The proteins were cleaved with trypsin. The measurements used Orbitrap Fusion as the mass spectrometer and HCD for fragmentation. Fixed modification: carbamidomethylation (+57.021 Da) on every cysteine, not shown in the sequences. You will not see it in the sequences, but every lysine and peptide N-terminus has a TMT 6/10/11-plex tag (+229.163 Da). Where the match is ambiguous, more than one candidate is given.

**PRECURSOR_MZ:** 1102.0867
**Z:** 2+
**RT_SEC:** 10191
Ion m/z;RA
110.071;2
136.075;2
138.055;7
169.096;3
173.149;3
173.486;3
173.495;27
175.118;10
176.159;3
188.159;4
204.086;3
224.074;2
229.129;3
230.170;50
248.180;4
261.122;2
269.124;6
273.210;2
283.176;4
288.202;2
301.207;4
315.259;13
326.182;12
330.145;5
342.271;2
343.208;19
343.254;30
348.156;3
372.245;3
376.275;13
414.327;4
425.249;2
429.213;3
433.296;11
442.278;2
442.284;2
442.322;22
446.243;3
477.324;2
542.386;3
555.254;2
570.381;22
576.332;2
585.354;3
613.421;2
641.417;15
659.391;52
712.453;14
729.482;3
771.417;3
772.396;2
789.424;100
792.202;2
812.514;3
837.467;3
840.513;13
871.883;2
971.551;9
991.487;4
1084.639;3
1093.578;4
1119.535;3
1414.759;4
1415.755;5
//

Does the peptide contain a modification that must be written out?
No reportable modification.

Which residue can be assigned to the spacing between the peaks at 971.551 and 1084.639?
Gap 113.088: leucine or isoleucine (L/I), residue mass 113.084.

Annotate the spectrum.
{"imm Y": 136.075, "internal PA": 169.096, "y1": 175.118, "y2-17": 229.129, "whole tag": 230.170, "internal PY": 261.122, "a1": 315.259, "y3-17": 326.182, "internal PYS-18": 330.145, "y3": 343.208, "b1": 343.254, "internal PYS": 348.156, "a2": 414.327, "y4-17": 425.249, "y4": 442.278, "b2": 442.322, "a3": 542.386, "b3": 570.381, "a4": 613.421, "b4": 641.417, "b5": 712.453, "y7-18": 771.417, "y7-17": 772.396, "y7": 789.424, "a6": 812.514, "b6": 840.513, "b7": 971.551, "y9": 991.487, "b8": 1084.639, "prec-17^2+": 1093.578, "y10": 1119.535, "b11": 1414.759, "b11 isotope": 1415.755}

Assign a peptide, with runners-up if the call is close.
1) LVQAAQMLQSDPYSVPAR - 99%

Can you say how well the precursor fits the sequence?
Theoretical m/z = 1102.0908, thus error = -3.7 ppm.

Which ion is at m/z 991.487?
m/z: 991.487 | Ion: y9 | Description: the last 9 residues (SDPYSVPAR), charge 1+

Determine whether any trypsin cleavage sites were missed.
Zero missed sites.

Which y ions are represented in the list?
y1, y3, y4, y7, y9 and y10.